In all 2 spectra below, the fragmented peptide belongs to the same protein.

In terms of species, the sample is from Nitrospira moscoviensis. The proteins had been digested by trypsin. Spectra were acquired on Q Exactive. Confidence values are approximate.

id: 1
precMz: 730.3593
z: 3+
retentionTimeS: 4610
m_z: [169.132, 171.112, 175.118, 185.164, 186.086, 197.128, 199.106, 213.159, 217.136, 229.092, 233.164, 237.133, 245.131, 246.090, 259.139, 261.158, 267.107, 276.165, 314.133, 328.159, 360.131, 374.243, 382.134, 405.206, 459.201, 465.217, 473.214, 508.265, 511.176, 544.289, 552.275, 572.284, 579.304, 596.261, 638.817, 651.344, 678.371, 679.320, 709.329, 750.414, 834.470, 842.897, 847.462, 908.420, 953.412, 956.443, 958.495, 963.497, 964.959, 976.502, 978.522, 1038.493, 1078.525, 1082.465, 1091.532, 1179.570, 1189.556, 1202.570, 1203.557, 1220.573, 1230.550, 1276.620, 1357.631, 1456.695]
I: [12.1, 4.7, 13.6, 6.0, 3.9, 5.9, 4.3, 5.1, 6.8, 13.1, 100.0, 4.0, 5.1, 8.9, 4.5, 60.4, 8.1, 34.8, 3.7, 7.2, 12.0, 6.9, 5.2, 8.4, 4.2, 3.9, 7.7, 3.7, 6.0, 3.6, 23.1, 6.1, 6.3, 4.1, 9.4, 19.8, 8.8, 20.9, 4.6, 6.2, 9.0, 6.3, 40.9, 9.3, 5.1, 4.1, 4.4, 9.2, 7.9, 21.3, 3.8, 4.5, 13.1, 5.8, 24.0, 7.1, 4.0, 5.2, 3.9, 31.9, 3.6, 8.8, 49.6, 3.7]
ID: IFLMNNVHEDEPVVFETR
How sure: 99%
Also possible: nothing close
What each peak is: 169.132 -> int(PV-CO) | 175.118 -> y1 | 197.128 -> int(PV) | 217.136 -> int(LM-CO) | 229.092 -> int(NN) | 233.164 -> a2 | 237.133 -> int(VH) | 245.131 -> int(LM) | 246.090 -> int(MN) | 259.139 -> y2-NH3 | 261.158 -> b2 | 267.107 -> int(HE) | 276.165 -> y2 | 328.159 -> int(NNV) | 360.131 -> int(MNN) | 374.243 -> b3 | 382.134 -> int(HED) | 405.206 -> y3 | 459.201 -> int(MNNV) | 465.217 -> int(NNVH) | 473.214 -> int(LMNN) | 511.176 -> int(HEDE) | 552.275 -> y4 | 651.344 -> y5 | 679.320 -> y11(2+) | 750.414 -> y6 | 842.897 -> y14(2+) | 847.462 -> y7 | 908.420 -> y15(2+) | 956.443 -> y16-NH3(2+) | 958.495 -> y8-H2O | 964.959 -> y16(2+) | 976.502 -> y8 | 1038.493 -> y17(2+) | 1091.532 -> y9 | 1202.570 -> y10-H2O | 1203.557 -> y10-NH3 | 1220.573 -> y10 | 1357.631 -> y11 | 1456.695 -> y12
Another precursor seems to contribute: ANPTDEGVVAWFR/2 at m/z 731.36, with 186.086 -> b2 | 508.265 -> y3 | 579.304 -> y4 | 678.371 -> y5 | 963.497 -> y8 | 1078.525 -> y9 | 1179.570 -> y10 | 1276.620 -> y11

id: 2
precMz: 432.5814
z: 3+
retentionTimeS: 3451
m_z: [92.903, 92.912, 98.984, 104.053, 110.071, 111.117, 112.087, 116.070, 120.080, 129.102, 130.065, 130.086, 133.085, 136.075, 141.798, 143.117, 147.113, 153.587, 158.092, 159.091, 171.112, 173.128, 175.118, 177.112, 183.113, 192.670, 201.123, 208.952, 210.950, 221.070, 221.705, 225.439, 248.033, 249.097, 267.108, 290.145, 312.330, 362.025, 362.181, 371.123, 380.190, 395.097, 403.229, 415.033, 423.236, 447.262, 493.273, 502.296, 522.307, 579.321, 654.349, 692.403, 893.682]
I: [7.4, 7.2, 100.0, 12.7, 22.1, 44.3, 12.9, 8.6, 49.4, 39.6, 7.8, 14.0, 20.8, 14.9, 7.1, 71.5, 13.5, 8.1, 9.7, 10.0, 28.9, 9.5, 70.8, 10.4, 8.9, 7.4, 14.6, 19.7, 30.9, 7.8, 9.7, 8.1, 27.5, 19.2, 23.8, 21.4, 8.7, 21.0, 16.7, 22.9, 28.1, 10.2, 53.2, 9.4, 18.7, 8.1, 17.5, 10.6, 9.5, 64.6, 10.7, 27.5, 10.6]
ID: EHILLSTVLDR
How sure: 99%
Also possible: nothing close
What each peak is: 110.071 -> imm H | 112.087 -> imm R-NH3 | 158.092 -> y1-NH3 | 175.118 -> y1 | 249.097 -> b2-H2O | 267.108 -> b2 | 290.145 -> y2 | 362.181 -> b3-H2O | 380.190 -> b3 | 403.229 -> y3 | 493.273 -> b4 | 502.296 -> y4

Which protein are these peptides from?
ATP-binding protein (NITMOv2_0506, A0A0K2G8N2).

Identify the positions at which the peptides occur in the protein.
EHILLSTVLDR (216-226), IFLMNNVHEDEPVVFETR (447-464).

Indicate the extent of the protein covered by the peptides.
Together they cover 29 out of 832 residues (3%).